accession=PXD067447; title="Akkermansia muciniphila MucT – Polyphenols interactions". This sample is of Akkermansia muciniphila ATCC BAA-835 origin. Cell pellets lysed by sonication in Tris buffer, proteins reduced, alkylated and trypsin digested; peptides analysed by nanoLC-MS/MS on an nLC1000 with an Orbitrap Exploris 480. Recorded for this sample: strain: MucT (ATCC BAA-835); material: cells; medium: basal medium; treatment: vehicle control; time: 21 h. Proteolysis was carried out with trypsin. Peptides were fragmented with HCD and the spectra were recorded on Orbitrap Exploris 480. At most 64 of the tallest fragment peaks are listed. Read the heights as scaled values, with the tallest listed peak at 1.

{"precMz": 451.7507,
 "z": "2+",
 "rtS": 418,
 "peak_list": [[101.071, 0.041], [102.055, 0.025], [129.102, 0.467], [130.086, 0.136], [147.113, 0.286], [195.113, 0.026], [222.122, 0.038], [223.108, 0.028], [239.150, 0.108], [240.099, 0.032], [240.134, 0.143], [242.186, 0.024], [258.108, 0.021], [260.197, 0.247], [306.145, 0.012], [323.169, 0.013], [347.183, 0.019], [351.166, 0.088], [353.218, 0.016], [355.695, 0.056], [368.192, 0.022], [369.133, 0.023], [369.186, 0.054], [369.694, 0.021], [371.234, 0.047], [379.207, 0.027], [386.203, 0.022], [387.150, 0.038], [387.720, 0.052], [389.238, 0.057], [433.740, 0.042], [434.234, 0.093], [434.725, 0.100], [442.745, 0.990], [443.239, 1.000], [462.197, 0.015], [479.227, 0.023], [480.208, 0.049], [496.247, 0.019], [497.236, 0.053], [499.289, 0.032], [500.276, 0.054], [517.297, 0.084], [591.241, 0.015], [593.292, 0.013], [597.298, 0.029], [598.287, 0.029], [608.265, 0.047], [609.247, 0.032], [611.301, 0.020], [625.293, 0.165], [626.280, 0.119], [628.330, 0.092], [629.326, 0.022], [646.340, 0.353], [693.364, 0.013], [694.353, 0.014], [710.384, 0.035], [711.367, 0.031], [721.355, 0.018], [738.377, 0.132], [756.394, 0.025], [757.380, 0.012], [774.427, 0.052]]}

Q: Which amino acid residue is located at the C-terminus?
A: Lysine (K).

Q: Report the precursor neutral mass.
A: The calculation (m/z − 1.00728) × 2 returns 901.487 Da.

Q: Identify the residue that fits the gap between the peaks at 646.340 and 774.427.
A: The separation is 128.087, consistent with lysine (K) at residue mass 128.095.

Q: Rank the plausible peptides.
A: QKEQELK
Chance of being right: 99%
Runners-up: none found

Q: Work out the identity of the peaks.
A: 101.071 = a1; 102.055 = Imm-E; 129.102 = y1-H2O; 130.086 = y1-NH3; 147.113 = y1; 239.150 = b2-H2O; 240.099 = int(EQ-H2O); 240.134 = b2-NH3; 242.186 = y2-H2O; 258.108 = int(EQ); 260.197 = y2; 368.192 = b3-H2O; 369.694 = b6-H2O(2+); 379.207 = y6-NH3(2+); 386.203 = b3; 387.150 = int(EQE); 387.720 = y6(2+); 389.238 = y3; 442.745 = parent-H2O(2+); 443.239 = parent-NH3(2+); 496.247 = b4-H2O; 497.236 = b4-NH3; 499.289 = y4-H2O; 517.297 = y4; 625.293 = b5-H2O; 626.280 = b5-NH3; 628.330 = y5-H2O; 646.340 = y5; 738.377 = b6-H2O; 756.394 = b6; 774.427 = y6